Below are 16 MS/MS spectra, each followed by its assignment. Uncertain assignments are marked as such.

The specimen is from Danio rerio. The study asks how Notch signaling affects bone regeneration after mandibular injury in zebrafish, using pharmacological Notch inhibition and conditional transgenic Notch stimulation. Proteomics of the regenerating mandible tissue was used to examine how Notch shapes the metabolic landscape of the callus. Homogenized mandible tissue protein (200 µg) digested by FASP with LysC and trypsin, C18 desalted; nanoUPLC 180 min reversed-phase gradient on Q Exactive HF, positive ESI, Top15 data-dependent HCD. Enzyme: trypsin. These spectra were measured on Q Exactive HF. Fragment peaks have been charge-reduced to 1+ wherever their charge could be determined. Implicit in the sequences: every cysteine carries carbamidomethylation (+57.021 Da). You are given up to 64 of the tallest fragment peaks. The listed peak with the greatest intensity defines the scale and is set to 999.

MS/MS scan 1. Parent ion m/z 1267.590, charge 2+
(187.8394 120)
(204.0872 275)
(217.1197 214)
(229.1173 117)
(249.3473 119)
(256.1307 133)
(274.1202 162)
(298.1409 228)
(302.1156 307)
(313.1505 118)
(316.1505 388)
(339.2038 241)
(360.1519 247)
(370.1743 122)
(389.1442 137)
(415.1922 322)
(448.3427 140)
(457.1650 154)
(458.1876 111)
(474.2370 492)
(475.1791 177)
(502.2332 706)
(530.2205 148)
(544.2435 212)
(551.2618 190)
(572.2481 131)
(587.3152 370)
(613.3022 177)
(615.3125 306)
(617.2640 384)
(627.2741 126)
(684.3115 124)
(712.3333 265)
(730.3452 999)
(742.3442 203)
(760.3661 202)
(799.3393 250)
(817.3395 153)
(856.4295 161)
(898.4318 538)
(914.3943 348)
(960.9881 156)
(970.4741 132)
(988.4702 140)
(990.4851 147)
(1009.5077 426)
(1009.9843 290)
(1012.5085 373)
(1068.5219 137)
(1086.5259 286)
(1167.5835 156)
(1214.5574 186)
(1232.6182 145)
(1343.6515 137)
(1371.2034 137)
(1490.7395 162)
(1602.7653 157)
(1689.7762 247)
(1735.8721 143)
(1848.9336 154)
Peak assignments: nothing assigned
First choice: no confident match

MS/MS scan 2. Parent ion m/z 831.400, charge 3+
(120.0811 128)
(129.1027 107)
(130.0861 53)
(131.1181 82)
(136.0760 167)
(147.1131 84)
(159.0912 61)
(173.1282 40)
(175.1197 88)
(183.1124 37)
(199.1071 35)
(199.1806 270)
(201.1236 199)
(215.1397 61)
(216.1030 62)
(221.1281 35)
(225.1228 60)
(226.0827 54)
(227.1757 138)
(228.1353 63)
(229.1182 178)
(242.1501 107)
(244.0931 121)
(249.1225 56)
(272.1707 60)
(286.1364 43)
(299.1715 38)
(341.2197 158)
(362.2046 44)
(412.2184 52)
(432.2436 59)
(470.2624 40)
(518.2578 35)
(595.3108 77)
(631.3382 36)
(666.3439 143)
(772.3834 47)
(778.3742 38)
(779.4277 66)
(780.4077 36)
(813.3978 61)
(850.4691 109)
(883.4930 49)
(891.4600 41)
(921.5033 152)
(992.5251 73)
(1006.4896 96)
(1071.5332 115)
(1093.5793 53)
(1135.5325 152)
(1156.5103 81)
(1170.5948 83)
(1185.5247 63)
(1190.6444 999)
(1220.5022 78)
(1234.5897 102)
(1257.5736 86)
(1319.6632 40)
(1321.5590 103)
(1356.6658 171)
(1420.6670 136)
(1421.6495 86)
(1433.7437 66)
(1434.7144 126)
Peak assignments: nothing assigned
First choice: no reliable match

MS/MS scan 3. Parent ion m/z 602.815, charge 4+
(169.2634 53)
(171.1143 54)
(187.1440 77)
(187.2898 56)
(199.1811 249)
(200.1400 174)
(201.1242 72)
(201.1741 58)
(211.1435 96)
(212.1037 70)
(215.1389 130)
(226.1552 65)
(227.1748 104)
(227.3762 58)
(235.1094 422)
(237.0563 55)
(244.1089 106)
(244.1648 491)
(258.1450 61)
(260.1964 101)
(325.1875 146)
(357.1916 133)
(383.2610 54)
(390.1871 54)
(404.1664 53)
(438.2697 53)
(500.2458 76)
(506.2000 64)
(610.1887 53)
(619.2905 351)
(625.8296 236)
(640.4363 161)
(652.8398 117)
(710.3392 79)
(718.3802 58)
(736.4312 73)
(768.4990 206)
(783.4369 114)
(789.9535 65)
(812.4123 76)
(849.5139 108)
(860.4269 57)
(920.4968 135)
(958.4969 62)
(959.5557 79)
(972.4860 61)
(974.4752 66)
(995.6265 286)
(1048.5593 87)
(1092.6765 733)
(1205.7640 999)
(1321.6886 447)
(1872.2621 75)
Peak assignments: nothing assigned
First choice: unassigned

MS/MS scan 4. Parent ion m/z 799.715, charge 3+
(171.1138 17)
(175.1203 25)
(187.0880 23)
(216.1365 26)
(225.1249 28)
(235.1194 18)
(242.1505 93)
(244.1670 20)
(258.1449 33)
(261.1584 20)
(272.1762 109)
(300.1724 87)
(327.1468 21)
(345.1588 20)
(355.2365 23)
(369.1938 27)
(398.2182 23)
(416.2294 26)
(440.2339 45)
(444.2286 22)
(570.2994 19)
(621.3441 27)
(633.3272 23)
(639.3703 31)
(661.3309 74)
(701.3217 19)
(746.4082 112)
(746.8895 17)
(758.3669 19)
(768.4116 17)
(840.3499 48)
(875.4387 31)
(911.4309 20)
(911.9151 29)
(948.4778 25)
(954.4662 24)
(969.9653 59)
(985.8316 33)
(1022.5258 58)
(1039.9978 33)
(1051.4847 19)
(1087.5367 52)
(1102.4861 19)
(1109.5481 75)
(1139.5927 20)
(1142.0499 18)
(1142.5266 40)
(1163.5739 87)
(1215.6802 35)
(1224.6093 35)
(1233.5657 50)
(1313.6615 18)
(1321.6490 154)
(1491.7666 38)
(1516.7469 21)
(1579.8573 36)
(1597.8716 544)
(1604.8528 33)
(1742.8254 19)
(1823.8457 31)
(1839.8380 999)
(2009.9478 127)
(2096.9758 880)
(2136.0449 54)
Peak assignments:
* 171.1138 = internal AV
* 175.1203 = y1
* 258.1449 = internal SAV
* 272.1762 = y2
* 300.1724 = b2
* 327.1468 = internal WSA-H2O
* 345.1588 = internal WSA
* 369.1938 = b3-H2O
* 440.2339 = b4-H2O
* 444.2286 = internal WSAV
* 570.2994 = y9(2+)
* 639.3703 = y5
* 768.4116 = y6
* 911.4309 = y15-H2O(2+)
* 911.9151 = y15-NH3(2+)
* 969.9653 = y16(2+)
* 1039.9978 = y18-H2O(2+)
* 1139.5927 = y9
* 1142.0499 = y19(2+)
* 1142.5266 = b10
* 1742.8254 = y14
* 1839.8380 = y15
* 2009.9478 = y17
* 2096.9758 = y18
First choice: IWSAVPTEEEDEIEEPNRPR as its M+1 isotope
Confidence in the match: 0.90
Alternative assignments: nothing close
Modifications: none
Bonds covered: 12 of 19
Residues whose order the peaks leave open: T7-E10, E12-E14, P16-R18

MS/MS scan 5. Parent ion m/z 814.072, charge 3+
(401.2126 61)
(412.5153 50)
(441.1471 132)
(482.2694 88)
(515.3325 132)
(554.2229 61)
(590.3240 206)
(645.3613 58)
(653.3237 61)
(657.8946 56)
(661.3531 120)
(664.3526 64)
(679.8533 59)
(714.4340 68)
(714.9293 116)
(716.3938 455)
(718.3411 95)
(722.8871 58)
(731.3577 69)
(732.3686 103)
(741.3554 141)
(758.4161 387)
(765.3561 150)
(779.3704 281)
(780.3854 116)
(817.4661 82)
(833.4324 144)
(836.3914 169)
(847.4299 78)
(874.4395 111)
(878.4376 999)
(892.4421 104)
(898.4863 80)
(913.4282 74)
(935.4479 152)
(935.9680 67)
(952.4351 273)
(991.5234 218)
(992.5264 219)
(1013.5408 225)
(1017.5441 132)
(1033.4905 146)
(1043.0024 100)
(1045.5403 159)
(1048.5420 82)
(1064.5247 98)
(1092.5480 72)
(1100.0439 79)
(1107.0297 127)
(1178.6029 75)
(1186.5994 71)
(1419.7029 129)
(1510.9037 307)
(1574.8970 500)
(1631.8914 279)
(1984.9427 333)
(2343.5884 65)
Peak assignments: nothing assigned
First choice: unidentified

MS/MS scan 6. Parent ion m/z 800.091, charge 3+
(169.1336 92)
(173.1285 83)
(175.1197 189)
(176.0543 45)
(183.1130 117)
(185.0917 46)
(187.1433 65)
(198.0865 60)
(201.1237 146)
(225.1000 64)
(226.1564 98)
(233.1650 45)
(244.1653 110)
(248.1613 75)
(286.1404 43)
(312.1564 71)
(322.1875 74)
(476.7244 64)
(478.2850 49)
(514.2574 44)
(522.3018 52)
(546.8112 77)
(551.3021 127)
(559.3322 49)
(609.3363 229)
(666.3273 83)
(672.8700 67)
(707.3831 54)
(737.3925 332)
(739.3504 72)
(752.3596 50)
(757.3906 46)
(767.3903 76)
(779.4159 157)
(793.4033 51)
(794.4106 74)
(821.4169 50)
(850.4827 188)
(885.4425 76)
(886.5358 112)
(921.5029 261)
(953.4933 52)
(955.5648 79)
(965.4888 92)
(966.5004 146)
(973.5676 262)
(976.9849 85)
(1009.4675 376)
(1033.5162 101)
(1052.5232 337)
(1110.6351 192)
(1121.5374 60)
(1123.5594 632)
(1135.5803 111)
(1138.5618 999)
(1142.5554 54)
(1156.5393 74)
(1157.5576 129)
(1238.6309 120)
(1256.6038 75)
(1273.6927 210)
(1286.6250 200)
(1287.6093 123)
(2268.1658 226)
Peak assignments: nothing assigned
First choice: no peptide assigned

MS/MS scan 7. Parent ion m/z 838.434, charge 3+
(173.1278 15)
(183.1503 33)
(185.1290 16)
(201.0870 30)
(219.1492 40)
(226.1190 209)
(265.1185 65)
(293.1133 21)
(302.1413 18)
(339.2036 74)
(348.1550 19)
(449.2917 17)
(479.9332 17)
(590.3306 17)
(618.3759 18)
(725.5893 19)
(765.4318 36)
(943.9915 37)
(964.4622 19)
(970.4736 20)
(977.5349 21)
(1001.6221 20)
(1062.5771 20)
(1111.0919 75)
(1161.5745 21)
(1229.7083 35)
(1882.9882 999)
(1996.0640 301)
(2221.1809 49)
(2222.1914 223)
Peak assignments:
* 226.1190 = internal PQ
* 265.1185 = a2
* 293.1133 = b2
* 339.2036 = internal PQL
* 1062.5771 = y17(2+)
* 1111.0919 = y18(2+)
* 1161.5745 = b19-NH3(2+)
* 1882.9882 = y15
* 1996.0640 = y16
* 2221.1809 = y18
First choice: YEPQLPEQWEEVLMTVIRPR
Confidence in the match: 0.60
Alternative assignments: something else, 0.40

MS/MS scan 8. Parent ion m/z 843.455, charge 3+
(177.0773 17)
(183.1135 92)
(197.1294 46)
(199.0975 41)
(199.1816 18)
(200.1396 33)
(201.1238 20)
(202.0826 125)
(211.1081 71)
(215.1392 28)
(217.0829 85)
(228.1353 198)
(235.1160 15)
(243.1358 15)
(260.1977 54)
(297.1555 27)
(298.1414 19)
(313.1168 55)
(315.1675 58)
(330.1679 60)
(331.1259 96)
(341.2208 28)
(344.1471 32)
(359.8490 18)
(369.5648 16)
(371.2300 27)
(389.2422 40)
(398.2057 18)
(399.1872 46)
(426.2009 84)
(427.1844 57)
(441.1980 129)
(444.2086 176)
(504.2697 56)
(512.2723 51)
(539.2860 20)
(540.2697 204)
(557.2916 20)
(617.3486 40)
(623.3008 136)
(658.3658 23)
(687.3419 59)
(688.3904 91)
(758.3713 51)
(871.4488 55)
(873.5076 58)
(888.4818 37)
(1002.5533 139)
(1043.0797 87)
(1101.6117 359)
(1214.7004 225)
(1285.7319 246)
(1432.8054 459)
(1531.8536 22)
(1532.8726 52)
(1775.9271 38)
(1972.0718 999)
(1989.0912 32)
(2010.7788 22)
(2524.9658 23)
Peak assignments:
* 197.1294 = b2-H2O
* 200.1396 = y2-H2O
* 201.1238 = y2-NH3
* 215.1392 = b2
* 313.1168 = internal TDN-H2O
* 330.1679 = b3
* 331.1259 = internal TDN
* 426.2009 = b4-H2O
* 427.1844 = b4-NH3
* 444.2086 = b4
* 539.2860 = b5-H2O
* 540.2697 = b5-NH3
* 557.2916 = b5
* 1043.0797 = y17(2+)
* 1972.0718 = y16
First choice: LTDNLESRIQELEVWNTRLAK
Confidence in the match: 0.60
Alternative assignments: something else, 0.40

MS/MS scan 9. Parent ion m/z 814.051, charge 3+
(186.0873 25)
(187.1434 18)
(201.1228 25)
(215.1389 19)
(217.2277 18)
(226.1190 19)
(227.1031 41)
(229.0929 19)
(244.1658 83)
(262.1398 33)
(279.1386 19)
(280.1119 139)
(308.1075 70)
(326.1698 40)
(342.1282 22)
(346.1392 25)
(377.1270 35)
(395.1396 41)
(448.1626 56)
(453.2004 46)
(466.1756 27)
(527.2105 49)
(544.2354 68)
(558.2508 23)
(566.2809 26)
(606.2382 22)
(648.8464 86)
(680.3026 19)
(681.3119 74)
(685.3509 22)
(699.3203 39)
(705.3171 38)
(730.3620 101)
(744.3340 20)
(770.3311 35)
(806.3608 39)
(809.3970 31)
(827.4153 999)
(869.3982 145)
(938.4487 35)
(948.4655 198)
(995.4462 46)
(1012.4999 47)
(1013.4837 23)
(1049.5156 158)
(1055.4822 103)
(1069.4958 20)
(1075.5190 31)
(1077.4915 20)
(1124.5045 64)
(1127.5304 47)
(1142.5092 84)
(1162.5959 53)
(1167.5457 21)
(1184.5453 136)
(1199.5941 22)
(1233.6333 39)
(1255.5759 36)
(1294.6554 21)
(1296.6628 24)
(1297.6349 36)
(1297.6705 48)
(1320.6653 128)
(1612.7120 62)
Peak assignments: nothing assigned
First choice: no reliable match

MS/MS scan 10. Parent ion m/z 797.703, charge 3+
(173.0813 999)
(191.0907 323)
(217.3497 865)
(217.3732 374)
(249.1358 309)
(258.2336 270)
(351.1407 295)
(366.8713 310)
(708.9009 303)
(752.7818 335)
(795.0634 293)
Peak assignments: nothing assigned
First choice: unknown

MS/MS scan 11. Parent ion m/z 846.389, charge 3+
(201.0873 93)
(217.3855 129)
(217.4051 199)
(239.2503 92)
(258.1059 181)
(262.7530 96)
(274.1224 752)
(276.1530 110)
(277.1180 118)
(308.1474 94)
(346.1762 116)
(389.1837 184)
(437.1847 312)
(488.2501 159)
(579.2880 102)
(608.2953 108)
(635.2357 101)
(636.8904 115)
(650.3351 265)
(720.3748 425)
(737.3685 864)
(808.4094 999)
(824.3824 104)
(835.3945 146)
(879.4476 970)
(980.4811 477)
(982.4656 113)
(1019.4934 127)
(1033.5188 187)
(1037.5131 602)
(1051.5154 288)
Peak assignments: nothing assigned
First choice: not identified

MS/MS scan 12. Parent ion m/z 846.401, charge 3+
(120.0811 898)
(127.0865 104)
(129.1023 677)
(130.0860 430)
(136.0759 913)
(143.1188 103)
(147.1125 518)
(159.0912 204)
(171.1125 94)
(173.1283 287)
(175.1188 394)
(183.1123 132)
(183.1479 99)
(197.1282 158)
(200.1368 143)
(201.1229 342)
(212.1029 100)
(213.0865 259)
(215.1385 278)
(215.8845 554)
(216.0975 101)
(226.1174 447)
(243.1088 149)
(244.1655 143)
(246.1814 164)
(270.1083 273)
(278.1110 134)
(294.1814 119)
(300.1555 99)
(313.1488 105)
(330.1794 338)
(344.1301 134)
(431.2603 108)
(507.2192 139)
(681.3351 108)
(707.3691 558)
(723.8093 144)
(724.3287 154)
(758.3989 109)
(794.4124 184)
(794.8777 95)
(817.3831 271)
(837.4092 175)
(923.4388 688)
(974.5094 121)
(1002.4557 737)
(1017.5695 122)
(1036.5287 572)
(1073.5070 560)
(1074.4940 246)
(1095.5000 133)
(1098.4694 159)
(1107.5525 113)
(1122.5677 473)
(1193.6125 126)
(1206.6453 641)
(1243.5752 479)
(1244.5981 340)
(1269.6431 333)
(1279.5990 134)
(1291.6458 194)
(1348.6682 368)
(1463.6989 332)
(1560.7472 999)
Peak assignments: nothing assigned
First choice: unassigned

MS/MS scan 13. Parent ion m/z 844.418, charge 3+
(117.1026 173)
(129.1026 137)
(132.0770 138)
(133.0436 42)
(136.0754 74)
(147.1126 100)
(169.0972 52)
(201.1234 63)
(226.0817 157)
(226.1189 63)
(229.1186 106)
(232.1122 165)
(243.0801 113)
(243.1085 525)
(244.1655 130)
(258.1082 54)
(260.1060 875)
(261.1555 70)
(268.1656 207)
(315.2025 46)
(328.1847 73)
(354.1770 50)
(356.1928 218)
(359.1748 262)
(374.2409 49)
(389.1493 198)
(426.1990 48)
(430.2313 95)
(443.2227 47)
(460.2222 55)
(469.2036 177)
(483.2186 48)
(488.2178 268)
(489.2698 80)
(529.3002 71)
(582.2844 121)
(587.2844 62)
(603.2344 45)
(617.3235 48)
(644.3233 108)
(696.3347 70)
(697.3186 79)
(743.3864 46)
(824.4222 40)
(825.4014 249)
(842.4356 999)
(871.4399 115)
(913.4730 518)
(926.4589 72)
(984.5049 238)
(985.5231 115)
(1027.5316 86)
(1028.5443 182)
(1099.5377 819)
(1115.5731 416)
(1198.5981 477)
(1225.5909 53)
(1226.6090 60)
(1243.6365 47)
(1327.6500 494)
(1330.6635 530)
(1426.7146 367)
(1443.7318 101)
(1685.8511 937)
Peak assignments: nothing assigned
First choice: no confident match

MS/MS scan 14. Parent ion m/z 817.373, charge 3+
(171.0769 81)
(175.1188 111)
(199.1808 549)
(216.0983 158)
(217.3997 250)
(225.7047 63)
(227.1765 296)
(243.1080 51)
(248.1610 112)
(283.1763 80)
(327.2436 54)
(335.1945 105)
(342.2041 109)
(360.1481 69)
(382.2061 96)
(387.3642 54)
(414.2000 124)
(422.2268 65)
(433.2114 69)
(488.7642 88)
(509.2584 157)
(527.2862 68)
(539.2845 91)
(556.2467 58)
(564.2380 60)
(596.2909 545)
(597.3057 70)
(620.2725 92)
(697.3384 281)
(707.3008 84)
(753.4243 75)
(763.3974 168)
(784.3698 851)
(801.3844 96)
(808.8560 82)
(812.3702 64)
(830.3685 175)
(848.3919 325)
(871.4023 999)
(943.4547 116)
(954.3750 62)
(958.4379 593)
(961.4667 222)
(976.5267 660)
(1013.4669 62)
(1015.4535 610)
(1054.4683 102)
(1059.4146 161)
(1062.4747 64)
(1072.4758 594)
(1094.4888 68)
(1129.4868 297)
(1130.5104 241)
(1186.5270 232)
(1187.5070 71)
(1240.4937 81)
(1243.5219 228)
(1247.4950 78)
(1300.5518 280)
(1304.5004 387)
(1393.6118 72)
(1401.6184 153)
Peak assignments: nothing assigned
First choice: no peptide assigned

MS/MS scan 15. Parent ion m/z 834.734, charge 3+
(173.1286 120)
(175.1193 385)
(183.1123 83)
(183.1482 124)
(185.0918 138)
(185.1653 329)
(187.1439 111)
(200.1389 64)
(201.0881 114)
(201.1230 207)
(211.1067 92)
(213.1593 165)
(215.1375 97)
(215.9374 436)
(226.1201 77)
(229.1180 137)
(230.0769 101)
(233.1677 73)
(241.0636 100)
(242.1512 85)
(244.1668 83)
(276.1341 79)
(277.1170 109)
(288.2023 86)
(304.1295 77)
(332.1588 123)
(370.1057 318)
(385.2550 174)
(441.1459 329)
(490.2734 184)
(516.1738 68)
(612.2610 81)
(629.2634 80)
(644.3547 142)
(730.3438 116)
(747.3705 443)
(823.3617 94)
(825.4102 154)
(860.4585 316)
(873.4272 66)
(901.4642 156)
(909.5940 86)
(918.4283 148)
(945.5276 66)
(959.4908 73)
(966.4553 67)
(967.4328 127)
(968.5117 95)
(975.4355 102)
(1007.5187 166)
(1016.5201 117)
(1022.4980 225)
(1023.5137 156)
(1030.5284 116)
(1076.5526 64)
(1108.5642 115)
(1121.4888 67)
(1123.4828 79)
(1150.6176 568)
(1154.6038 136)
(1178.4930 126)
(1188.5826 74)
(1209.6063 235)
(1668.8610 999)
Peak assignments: nothing assigned
First choice: no peptide assigned

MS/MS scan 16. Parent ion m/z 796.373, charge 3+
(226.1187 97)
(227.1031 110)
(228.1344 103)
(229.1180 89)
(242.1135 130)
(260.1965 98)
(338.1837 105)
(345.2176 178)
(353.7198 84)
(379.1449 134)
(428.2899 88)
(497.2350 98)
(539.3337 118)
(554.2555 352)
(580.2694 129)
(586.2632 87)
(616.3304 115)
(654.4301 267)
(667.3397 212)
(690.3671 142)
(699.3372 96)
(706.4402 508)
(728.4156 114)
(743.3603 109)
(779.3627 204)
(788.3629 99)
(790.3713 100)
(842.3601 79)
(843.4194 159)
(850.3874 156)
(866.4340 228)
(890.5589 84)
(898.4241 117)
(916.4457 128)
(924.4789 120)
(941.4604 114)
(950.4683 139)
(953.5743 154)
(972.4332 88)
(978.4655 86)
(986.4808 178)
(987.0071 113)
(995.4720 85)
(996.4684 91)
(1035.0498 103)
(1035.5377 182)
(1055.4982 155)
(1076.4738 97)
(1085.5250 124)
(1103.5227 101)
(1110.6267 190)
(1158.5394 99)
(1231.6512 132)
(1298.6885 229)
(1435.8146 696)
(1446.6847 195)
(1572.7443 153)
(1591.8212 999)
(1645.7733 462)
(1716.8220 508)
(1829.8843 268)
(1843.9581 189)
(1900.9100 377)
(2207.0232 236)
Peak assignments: nothing assigned
First choice: not identified